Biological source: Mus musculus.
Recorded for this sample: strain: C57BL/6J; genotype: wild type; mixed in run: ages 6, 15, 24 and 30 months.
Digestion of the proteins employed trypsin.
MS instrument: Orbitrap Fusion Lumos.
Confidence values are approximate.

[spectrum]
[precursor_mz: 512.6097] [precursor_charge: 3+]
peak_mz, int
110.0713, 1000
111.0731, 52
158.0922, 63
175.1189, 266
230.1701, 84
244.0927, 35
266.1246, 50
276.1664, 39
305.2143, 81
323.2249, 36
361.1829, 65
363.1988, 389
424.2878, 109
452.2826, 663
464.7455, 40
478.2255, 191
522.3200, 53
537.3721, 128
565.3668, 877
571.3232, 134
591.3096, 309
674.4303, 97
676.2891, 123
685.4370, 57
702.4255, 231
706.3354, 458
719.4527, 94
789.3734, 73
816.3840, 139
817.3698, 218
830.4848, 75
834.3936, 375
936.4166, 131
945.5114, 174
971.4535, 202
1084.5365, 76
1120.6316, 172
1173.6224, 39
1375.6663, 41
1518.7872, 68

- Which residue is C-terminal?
  Arginine, symbol R.

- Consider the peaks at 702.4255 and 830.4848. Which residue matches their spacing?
  The gap equals 128.0593 and corresponds to glutamine (Q), which has a residue mass of 128.0586.

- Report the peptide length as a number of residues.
  10 amino acid residues.

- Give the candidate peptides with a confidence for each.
    [TMTpro]-FLHQDIDSTR | 99%

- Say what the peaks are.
    110.0713 H immonium
  111.0731 H immonium 13C
  158.0922 y1-NH3
  175.1189 y1
  244.0927 internal QD
  266.1246 internal HQ
  276.1664 y2
  305.2143 intact tag
  363.1988 y3
  424.2878 a1
  452.2826 b1
  464.7455 b5-NH3 2+
  478.2255 y4
  537.3721 a2
  565.3668 b2
  591.3096 y5
  674.4303 a3
  702.4255 b3
  706.3354 y6
  816.3840 y7-H2O
  817.3698 y7-NH3
  830.4848 b4
  834.3936 y7
  945.5114 b5
  971.4535 y8
  1084.5365 y9
  1173.6224 b7

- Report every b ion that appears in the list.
  b1, b2, b3, b4, b5 and b7.

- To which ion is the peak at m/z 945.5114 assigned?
  At m/z 945.5114: b5, corresponding to the first 5 residues (FLHQD), charge 1+.